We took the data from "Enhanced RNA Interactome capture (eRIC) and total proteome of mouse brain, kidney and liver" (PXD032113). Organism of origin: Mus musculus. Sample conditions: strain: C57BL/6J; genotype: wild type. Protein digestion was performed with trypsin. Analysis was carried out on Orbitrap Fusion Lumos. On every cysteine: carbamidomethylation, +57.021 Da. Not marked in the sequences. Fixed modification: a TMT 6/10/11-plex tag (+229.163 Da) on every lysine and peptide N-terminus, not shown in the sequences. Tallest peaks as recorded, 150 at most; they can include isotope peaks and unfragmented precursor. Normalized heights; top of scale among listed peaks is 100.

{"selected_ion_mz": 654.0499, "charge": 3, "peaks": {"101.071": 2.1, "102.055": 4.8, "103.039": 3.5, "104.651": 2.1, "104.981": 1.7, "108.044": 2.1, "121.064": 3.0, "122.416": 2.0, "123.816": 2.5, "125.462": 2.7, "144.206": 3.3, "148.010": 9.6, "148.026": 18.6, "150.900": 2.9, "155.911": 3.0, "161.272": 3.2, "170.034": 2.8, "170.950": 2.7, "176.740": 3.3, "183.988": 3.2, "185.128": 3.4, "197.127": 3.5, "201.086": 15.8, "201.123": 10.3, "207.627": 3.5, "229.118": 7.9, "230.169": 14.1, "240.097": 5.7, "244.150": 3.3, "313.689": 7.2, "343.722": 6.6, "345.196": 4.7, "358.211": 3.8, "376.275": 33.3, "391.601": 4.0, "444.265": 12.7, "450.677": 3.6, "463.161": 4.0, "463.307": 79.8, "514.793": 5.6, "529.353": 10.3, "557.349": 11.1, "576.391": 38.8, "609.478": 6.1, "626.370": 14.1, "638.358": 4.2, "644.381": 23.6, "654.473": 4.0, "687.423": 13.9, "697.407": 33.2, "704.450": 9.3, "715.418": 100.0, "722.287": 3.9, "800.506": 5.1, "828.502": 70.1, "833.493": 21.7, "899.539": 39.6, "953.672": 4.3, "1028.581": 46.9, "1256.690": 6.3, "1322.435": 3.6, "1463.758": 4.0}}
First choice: DVLSALAEVEQLSK, firm, 99%
Modified residues: only the fixed ones; Elemental formula: C81[13C]8H152N18[15N]2O28; Calculated monoisotopic mass: 1959.1294 Da; Error: -0.8 ppm; Backbone bonds with an ion: 13 of 13; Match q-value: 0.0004; Residues the ladder does not order: none
Labelled peaks: 101.07 (Imm-Q) | 102.06 (Imm-E) | 185.13 (int. AL) | 201.09 (int. AE) | 201.12 (int. LS) | 229.12 (int. EV) | 230.17 (tag ion) | 343.72 (y4-H2O 2+) | 345.20 (b1) | 376.28 (y1) | 444.27 (b2) | 463.31 (y2) | 529.35 (a3) | 557.35 (b3) | 576.39 (y3) | 626.37 (b4-H2O) | 644.38 (b4) | 687.42 (y4-NH3) | 697.41 (b5-H2O) | 704.45 (y4) | 715.42 (b5) | 800.51 (a6) | 828.50 (b6) | 833.49 (y5) | 899.54 (b7) | 1028.58 (b8) | 1256.69 (b10)